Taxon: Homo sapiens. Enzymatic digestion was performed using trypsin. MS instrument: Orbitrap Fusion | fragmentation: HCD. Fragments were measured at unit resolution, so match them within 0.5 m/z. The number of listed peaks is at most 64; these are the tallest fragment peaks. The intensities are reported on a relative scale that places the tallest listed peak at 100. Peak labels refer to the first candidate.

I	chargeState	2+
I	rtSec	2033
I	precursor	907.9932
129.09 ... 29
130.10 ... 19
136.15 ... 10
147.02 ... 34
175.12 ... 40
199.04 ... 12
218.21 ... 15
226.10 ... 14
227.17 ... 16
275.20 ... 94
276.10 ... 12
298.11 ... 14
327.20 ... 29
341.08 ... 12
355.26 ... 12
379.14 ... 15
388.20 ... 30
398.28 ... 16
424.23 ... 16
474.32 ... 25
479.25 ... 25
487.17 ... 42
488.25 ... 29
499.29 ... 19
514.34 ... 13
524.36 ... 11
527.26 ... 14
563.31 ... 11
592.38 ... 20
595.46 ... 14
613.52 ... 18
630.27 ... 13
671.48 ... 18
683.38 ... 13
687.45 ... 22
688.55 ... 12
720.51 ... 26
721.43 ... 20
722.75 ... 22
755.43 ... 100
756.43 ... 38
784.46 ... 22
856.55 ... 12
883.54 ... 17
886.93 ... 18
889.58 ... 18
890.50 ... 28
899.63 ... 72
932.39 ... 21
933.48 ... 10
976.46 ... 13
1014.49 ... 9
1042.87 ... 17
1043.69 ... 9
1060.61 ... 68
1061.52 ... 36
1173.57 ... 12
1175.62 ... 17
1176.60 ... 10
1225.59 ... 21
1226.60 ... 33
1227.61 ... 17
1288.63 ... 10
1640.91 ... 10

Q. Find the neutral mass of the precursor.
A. Mass (neutral) 1813.972 Da, computed as (m/z − 1.00728) × 2.

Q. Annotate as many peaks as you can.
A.
175.12 → y1 +R
474.32 → y4 +IVS
932.39 → y8
1060.61 → y9 +Q
1175.62 → y10 +D
1288.63 → y11 +L
527.26 → b4
755.43 → b6 +LD
883.54 → b7 +Q
671.48 → b11(2+)
1640.91 → b14 +IVS
687.45 → y6-17
499.29 → a4
688.55 → y6-17+i
756.43 → b6+i
933.48 → y8+i
1061.52 → y9+i
1176.60 → y10+i

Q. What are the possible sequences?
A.
  LKERLDQPMTEIVSR	98%

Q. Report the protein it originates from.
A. Ubiquitin-like modifier-activating enzyme 1 (UBA1, P22314), residues 1007 to 1021.

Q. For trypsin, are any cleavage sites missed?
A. The number of missed sites is 2: after K2 and R4.

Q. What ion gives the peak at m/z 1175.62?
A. The ion y10 accounts for m/z 1175.62: the last 10 residues (DQPMTEIVSR), charge 1+.